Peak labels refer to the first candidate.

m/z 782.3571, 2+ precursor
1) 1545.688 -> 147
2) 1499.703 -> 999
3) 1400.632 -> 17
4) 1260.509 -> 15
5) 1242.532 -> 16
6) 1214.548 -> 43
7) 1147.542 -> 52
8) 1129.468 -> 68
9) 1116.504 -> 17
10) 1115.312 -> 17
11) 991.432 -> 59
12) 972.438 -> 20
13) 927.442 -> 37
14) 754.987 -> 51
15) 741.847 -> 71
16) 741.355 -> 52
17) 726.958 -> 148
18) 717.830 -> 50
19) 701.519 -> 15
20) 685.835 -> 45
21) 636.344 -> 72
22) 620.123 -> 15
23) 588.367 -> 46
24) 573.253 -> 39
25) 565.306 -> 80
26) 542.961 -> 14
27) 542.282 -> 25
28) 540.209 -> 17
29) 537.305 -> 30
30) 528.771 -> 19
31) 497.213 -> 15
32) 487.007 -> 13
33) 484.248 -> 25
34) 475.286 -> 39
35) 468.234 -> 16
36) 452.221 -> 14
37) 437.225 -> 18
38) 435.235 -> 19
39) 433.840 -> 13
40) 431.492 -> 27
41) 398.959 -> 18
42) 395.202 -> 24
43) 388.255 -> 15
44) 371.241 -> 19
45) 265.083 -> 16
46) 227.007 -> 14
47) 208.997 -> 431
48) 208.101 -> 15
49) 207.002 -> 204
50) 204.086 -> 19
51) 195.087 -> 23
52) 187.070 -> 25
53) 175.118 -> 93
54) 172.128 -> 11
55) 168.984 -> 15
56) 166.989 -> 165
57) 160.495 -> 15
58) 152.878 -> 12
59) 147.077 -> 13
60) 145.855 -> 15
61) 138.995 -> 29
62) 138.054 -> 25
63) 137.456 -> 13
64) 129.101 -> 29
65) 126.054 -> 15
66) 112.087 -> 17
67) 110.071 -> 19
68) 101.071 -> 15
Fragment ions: 175.118 y1+ +R, 435.235 y3+ +IM[Oxidation], 1147.542 y9+, 717.830 y12++ +TGE, 573.253 b5+, 1129.468 b10+, 927.442 y8-CH4SO+, 685.835 y12-CH4SO++, 112.087 R-NH3 immonium
Possible sequences: {"ETGERPSNEEIM[Oxidation]R": "90%"}
Mods: oxidation on M12
Error: +0.1 ppm
From protein: Mitochondrial proton/calcium exchanger protein (LETM1, O95202)
Residues: 295-307
Neutral mass: 1562.700 Da
Residues whose order the peaks leave open: T2-E4, P6-E10, I11-M12

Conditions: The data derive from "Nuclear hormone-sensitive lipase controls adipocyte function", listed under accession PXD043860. The sample derives from Homo sapiens. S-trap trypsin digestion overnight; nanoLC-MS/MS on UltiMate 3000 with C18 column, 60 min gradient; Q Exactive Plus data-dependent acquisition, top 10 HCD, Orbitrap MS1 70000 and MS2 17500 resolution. Protein digestion was performed with trypsin. Fragment m/z values are singly charged equivalents where a charge could be assigned, and as recorded otherwise.